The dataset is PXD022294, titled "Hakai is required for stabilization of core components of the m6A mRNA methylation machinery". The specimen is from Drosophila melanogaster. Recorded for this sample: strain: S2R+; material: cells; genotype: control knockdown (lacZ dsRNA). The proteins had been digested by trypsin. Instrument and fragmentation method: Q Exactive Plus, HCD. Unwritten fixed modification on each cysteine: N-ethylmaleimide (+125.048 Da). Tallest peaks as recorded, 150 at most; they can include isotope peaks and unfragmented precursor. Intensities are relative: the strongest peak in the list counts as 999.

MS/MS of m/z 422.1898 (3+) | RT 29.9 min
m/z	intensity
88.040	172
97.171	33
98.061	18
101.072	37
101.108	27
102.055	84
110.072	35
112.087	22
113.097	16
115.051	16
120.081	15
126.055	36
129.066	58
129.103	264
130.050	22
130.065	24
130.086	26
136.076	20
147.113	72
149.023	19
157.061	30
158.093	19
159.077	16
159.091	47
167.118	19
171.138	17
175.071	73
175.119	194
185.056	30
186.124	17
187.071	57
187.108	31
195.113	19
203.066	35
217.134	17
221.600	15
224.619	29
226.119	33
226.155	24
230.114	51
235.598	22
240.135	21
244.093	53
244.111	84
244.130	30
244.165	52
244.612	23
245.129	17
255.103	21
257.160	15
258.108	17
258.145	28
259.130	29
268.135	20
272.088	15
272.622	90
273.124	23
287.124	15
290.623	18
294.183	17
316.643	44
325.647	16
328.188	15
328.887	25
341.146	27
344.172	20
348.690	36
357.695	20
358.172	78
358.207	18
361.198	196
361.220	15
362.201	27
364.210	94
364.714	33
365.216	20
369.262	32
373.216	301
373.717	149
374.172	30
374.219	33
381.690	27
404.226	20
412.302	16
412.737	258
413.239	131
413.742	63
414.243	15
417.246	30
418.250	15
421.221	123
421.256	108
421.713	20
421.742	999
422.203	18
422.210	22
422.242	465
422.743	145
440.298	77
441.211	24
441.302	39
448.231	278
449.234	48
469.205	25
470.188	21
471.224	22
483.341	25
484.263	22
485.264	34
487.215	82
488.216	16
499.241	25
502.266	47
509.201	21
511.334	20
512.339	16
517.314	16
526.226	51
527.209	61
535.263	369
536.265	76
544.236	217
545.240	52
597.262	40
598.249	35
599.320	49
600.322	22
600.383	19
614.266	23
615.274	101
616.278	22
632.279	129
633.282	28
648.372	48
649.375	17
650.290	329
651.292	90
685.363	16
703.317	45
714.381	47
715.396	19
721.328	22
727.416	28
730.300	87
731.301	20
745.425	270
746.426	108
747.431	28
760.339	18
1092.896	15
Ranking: {"KDNEGADSSWR": "confident"}
Mods: none
Formula: C51H77N17O21
Monoisotopic mass: 1263.5480 Da
Precursor error: -0.3 ppm
Share of listed intensity explained: 43%
Protein match: Eukaryotic translation initiation factor 3 subunit A (eIF3a, Q9VN25)
Protein positions: 959-969
Protein's organism: Drosophila melanogaster
Assignments: y4 535.263 | y5 650.290 | y3 448.231 | b5 544.236 | y2 361.198 | y1 175.119 | immonium D 88.040 | y5-H2O 632.279 | b6 615.274 | y5 iso1 651.292 | b5 2+ 272.622 | b7 730.300 | immonium E 102.055 | b4 2+ 244.111 | b4 487.215 | b3 358.172 | y4 iso1 536.265 | internal SS 175.071 | b5-NH3 527.209 | internal GA 129.066 | internal EG 187.071 | internal NE 244.093 | b5 iso1 545.240 | b5-H2O 526.226 | y3 iso1 449.234 | immonium W 159.091 | y6-H2O 703.317 | y5-H2O 2+ 316.643 | b6-H2O 597.262 | internal GA-CO 101.072 | internal DS 203.066 | b6-NH3 598.249 | b2-H2O 226.119 | internal SS-H2O 157.061 | internal DS-H2O 185.056 | b2 244.130 | y4-H2O 2+ 259.130 | y3 2+ 224.619 | y5-H2O iso1 633.282 | a1 101.108 | y2 iso1 362.201 | b3-NH3 341.146 | b4-H2O 469.205 | b5 2+ iso1 273.124 | b4 2+ iso1 244.612 | b4-NH3 2+ 235.598 | y6 721.328 | immonium R-NH3 112.087 | b6 iso1 616.278 | b4-NH3 470.188 | y4 2+ 268.135 | b7 iso1 731.301 | y2-NH3 344.172 | y1-NH3 158.093 | y7-H2O 760.339 | internal EGA 258.108 | y5 2+ 325.647 | b4 iso1 488.216 | internal EG-CO 159.077